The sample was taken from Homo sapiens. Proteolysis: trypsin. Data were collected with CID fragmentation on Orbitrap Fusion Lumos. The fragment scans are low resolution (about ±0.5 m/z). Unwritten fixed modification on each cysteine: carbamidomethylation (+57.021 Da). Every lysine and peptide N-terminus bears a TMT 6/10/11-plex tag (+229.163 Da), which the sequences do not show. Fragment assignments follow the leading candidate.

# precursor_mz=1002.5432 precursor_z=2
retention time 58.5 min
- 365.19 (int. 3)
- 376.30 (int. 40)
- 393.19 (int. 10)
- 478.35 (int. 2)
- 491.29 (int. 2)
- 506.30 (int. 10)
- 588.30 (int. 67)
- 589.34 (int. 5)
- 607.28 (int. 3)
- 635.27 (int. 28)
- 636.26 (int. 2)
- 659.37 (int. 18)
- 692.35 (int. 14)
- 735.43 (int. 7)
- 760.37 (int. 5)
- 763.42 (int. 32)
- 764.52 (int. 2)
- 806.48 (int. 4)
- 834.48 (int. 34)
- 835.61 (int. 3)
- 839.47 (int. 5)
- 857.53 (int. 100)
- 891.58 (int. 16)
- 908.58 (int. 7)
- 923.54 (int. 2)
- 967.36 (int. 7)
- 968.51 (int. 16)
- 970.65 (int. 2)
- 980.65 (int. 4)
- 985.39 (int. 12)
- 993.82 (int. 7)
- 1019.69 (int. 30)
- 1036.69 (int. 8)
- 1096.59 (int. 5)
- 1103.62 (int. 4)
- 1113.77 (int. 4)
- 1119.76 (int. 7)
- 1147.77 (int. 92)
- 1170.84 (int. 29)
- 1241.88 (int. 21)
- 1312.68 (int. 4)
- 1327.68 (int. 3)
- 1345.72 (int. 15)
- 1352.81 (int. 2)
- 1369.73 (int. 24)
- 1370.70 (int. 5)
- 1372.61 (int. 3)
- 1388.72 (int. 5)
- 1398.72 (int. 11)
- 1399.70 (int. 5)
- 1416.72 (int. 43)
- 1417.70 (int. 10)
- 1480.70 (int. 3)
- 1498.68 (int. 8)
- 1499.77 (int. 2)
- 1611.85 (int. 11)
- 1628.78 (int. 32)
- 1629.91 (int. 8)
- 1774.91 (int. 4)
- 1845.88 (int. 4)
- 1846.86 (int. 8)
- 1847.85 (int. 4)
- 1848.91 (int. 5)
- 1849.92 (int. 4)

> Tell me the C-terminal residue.
K, that is, lysine.

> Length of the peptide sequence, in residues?
15 residues in total.

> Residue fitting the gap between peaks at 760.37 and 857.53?
A gap of 97.16 fits proline (P), residue mass 97.05.

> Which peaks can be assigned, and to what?
365.19: a1 | 376.30: y1 | 393.19: b1 | 478.35: a2 | 491.29: y2 | 506.30: b2 | 588.30: y3 | 589.34: y3 isotope | 607.28: a3 | 635.27: b3 | 636.26: b3 isotope | 659.37: y4 | 692.35: b4 | 735.43: a5 | 760.37: y5 | 763.42: b5 | 764.52: b5 isotope | 834.48: b6 | 835.61: b6 isotope | 839.47: y6-H2O | 857.53: y6 | 891.58: b7 | 968.51: y7-NH3 | 985.39: y7 | 1019.69: b8 | 1096.59: y8-NH3 | 1147.77: b9 | 1312.68: y11 | 1327.68: b11-H2O | 1345.72: b11 | 1352.81: y12-NH3 | 1369.73: y12 | 1370.70: y12 isotope | 1388.72: a12 | 1398.72: b12-H2O | 1416.72: b12 | 1417.70: b12 isotope | 1480.70: y13-H2O | 1498.68: y13 | 1499.77: y13 isotope | 1611.85: y14 | 1628.78: b14 | 1629.91: b14 isotope

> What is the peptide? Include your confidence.
YLEGAAGQQPTAPDK (99%)

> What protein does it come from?
Sodium-dependent phosphate transport protein 2B (SLC34A2, O95436), residues 17 to 31.